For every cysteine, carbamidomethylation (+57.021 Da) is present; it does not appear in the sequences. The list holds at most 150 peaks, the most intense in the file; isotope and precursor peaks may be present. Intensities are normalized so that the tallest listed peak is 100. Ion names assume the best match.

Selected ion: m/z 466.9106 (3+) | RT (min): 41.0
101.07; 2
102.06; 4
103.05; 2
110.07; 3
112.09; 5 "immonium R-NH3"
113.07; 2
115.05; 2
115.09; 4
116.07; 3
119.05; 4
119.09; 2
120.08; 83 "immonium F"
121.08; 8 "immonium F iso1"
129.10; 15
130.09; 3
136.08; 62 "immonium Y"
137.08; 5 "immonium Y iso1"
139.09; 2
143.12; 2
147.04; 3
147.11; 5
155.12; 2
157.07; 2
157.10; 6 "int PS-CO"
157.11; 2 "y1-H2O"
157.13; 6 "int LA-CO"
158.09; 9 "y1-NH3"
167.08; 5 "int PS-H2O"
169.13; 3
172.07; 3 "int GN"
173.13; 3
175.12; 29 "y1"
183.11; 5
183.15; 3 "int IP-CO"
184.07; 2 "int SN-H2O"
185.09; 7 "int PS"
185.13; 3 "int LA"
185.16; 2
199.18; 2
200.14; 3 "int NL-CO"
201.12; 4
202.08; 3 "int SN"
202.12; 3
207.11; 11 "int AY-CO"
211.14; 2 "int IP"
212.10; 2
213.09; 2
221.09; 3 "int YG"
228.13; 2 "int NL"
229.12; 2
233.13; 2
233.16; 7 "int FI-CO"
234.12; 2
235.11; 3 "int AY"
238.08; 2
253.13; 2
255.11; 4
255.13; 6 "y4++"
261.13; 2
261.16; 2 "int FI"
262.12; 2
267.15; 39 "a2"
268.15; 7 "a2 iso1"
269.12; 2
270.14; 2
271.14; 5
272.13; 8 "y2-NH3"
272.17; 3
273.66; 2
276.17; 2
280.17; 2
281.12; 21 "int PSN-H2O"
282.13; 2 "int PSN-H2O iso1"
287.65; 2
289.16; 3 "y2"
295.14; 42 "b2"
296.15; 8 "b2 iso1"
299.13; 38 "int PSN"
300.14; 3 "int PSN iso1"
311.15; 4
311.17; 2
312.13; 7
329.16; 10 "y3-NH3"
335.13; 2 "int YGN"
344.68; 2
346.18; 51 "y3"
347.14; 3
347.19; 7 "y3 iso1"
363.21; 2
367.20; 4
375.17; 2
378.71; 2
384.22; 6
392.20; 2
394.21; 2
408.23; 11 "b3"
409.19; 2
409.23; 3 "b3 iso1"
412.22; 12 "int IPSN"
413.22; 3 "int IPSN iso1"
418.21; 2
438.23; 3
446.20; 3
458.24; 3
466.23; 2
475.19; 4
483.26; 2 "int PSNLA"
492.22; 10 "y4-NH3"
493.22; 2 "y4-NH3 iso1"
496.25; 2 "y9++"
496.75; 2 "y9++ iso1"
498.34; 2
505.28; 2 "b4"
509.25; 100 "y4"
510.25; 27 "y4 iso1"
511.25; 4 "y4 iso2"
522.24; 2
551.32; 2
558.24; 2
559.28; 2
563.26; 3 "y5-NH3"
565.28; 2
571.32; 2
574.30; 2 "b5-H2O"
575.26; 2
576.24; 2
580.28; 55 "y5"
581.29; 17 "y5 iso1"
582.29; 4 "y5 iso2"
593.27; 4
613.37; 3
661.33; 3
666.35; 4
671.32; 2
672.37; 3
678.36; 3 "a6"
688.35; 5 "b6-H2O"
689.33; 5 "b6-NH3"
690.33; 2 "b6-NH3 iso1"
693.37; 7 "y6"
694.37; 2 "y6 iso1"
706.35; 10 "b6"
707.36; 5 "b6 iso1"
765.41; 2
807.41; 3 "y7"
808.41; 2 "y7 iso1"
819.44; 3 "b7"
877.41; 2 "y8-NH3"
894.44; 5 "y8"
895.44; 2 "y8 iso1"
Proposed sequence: FFIPSNLAYGNR
Confidence in the match: very high
Close rivals: n/a
PTMs: none | Intensity explained: 79% | Bond coverage: 10 of 11 | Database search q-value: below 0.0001 | Protein: Peptidyl-prolyl cis-trans isomerase (fkpA, B6ERX2) | Position in protein: 125-136 | Order taken from the database: none

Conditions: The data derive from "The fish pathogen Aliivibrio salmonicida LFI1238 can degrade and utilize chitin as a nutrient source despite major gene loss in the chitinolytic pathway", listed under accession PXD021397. This one is from Aliivibrio salmonicida LFI1238. The proteins underwent trypsin digestion. Instrument: Q Exactive (fragmentation by HCD).